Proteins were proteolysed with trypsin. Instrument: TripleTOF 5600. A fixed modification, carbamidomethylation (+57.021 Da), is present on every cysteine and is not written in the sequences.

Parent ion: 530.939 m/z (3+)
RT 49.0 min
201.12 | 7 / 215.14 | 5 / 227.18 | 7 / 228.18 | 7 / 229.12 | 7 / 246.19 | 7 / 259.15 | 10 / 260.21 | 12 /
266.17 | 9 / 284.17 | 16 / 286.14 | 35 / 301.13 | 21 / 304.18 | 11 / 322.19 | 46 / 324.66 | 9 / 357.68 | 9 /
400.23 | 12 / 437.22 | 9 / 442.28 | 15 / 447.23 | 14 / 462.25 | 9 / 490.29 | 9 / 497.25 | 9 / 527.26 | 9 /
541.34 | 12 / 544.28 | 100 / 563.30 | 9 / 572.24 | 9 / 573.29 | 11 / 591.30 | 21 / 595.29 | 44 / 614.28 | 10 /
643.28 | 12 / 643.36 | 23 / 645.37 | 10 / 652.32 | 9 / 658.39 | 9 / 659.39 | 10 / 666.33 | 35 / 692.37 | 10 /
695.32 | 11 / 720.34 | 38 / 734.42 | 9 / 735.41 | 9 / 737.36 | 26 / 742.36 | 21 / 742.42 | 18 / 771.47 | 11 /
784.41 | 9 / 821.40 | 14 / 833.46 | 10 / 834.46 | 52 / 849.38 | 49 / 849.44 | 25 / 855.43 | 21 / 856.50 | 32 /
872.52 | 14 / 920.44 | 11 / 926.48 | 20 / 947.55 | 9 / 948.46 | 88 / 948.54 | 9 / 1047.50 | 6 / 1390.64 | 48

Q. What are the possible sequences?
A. RFWTEEVVPYHK [99%]

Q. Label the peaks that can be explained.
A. 284.17 = y2, 304.18 = b2, 447.23 = y3, 527.26 = y4-NH3, 544.28 = y4, 563.30 = a4, 573.29 = b4-H2O, 591.30 = b4, 643.36 = y5, 720.34 = b5, 742.42 = y6, 849.38 = b6, 948.46 = b7

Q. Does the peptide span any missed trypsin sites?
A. The sequence shows 1: after R1.

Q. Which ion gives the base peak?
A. What appears at m/z 544.28 is y4, namely the last 4 residues (PYHK), charge 1+.

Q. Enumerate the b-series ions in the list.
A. b2, b4, b5, b6 and b7.